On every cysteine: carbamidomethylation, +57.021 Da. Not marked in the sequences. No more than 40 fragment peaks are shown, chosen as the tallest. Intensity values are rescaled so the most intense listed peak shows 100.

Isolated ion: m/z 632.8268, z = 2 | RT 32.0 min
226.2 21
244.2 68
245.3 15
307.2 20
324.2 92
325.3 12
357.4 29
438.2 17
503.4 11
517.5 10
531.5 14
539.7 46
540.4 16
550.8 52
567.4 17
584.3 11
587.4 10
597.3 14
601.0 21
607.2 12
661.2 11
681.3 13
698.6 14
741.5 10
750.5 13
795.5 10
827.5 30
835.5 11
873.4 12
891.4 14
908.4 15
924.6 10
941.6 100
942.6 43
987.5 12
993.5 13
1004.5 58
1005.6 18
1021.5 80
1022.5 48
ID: WHNENNLLPK
Estimated probability: 99%
Also possible: none found
Modified residues: none | Molecular formula: C57H85N17O16 | Explained intensity: 71% | Cleavages seen: 8 of 9 | Neutral mass: 1263.639 Da | Residues the ladder does not order: P9-K10
Annotation: 226.2 is y2-H2O | 244.2 is y2 | 324.2 is b2 | 357.4 is y3 | 438.2 is b3 | 539.7 is y9^2 | 567.4 is b4 or y5-NH3 | 681.3 is b5 | 698.6 is y6 | 795.5 is b6 | 827.5 is y7 | 891.4 is b7-NH3 | 908.4 is b7 | 924.6 is y8-NH3 | 941.6 is y8 | 942.6 is y8 iso1 | 1004.5 is b8-NH3 | 1005.6 is b8-NH3 iso1 | 1021.5 is b8 | 1022.5 is b8 iso1

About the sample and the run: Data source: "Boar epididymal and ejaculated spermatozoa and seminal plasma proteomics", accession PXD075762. Material from Sus scrofa domesticus was analysed. Sample details: strain: Pietrain; material: epididymal spermatozoa; health: mature fertile; fraction: gel band 18; extract: SDS extraction, SDS-PAGE in-gel tryptic digest. Protease for the digest: trypsin. Instrument and fragmentation method: LTQ Orbitrap Velos, CID. Fragment tolerance: 0.5 m/z.